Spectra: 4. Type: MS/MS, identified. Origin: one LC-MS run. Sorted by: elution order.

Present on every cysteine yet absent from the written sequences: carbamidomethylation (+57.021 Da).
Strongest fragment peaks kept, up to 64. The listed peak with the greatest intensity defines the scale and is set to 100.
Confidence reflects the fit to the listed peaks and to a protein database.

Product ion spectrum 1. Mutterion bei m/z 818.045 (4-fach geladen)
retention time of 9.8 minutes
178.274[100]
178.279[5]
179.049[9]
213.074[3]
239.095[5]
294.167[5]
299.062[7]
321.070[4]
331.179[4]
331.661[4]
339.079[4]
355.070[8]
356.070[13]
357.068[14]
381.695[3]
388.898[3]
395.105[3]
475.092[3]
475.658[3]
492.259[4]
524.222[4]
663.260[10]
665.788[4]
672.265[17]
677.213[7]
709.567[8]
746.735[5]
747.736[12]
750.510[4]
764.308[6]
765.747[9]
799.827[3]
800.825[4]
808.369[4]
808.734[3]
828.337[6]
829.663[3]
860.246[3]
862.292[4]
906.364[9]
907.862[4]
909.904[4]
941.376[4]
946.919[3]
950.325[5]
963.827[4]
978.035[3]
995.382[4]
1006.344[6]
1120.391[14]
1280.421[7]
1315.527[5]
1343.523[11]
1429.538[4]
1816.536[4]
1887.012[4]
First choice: HRPQSSDCCSQPSAGSSCCGGGSGQHSGGCC, highly likely, 90%
Order not fixed by the main ion series: H1-R2, P3-D7, C8-Q11, P12-S13, S16-C18, G22-S23, G24-Q25, H26-G29
Annotated peaks: 179.049 (y1+); 294.167 (b2+); 321.070 (y2-H2O+); 339.079 (y2+); 663.260 (b11-H2O++); 672.265 (b11++); 677.213 (y6+); 764.308 (b13++); 799.827 (b14++); 808.369 (b7+); 828.337 (b15++); 862.292 (y8+); 906.364 (b17-H2O++); 963.827 (y20++); 995.382 (b18++); 1006.344 (y10+); 1120.391 (y12+); 1280.421 (y13+); 1315.527 (a11+); 1343.523 (b11+)

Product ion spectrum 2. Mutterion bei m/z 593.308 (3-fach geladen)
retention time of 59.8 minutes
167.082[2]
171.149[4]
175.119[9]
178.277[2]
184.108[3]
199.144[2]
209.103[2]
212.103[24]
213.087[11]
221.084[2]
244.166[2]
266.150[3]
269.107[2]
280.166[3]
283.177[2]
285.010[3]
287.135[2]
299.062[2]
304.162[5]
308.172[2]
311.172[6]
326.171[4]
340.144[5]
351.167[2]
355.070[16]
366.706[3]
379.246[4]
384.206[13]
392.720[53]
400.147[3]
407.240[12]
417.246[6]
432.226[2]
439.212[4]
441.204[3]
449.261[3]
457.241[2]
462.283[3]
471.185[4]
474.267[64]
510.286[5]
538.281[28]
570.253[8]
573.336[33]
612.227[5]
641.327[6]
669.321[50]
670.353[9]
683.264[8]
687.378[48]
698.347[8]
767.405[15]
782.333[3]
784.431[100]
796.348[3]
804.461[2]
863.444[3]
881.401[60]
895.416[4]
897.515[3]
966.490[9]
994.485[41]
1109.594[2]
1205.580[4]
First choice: VVAHMMPDLPNVGLER, almost certain, 99%
Order not fixed by the main ion series: A3-H4, P7-D8
Annotated peaks: 171.149 (a2+); 175.119 (y1+); 184.108 (int. PN-CO); 199.144 (b2+); 209.103 (int. AH); 212.103 (int. PN); 213.087 (int. PD); 269.107 (int. HM); 287.135 (y2-NH3+); 304.162 (y2+); 308.172 (int. VAH); 311.172 (int. PNV); 326.171 (int. PDL); 340.144 (int. AHM); 379.246 (a4+); 384.206 (y7-NH3++); 392.720 (y7++); 400.147 (int. HMM); 407.240 (b4+); 417.246 (y3+); 439.212 (int. VAHM); 441.204 (b8++); 449.261 (y8++); 457.241 (y4-NH3+); 471.185 (int. AHMM); 474.267 (y4+); 510.286 (a5+); 538.281 (b5+); 573.336 (y5+); 641.327 (a6+); 669.321 (b6+); 670.353 (y6-NH3+); 687.378 (y6+); 767.405 (y7-NH3+); 784.431 (y7+); 881.401 (b8+); 897.515 (y8+); 966.490 (a9+); 994.485 (b9+); 1109.594 (y10+); 1205.580 (b11+)

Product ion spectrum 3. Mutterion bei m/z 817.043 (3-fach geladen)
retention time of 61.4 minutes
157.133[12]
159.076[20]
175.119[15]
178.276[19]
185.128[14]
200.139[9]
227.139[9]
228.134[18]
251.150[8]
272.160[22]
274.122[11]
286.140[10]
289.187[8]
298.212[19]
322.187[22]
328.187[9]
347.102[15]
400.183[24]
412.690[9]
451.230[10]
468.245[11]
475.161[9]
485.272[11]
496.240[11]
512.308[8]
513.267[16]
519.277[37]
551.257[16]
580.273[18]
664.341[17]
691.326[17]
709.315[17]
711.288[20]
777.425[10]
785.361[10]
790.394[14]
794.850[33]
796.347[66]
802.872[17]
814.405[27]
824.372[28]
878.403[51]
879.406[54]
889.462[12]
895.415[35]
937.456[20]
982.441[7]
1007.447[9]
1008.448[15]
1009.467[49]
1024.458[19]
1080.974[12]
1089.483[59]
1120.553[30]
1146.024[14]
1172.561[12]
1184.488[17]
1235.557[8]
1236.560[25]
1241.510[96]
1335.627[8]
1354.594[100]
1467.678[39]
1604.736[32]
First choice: SALCGEQVHILGCEVSEEEFR, almost certain, 99%
Order not fixed by the main ion series: S1-A2, G5-V8
Annotated peaks: 157.133 (int. AL-CO); 159.076 (b2+); 175.119 (y1+); 185.128 (int. AL); 200.139 (int. QV-CO); 228.134 (int. QV); 251.150 (int. HI); 272.160 (b3+); 274.122 (int. LC); 322.187 (y2+); 347.102 (int. CGE); 451.230 (y3+); 475.161 (int. CGEQ); 580.273 (y4+); 709.315 (y5+); 796.347 (y6+); 802.872 (y13++); 895.415 (y7+); 982.441 (b9+); 1009.467 (y17++); 1024.458 (y8+); 1080.974 (y18-NH3++); 1089.483 (y18++); 1146.024 (y19++); 1184.488 (y9+); 1241.510 (y10+); 1354.594 (y11+); 1467.678 (y12+); 1604.736 (y13+)

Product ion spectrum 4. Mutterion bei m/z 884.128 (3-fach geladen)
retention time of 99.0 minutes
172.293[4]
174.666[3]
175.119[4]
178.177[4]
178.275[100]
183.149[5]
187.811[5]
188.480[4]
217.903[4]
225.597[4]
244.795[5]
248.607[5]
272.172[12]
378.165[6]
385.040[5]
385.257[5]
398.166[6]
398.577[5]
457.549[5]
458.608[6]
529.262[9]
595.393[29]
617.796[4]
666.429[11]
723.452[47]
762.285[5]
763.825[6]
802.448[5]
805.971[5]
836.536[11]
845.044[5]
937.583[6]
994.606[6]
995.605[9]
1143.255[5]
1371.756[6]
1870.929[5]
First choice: ETQGITSSGFASLTFEGTLGAPIIPR, highly likely, 90%
Order not fixed by the main ion series: E1-I5, T6-L13, T14-E16, P22-I23
Annotated peaks: 175.119 (y1+); 272.172 (y2+); 378.165 (int. TFE); 385.257 (y3+); 398.166 (b4-H2O+); 529.262 (b5+); 595.393 (y5+); 666.429 (y6+); 723.452 (y7+); 836.536 (y8+); 937.583 (y9+); 994.606 (y10+); 1371.756 (y13+)

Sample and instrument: Cleaved with trypsin. Mass spectrometer used: Orbitrap Fusion Lumos.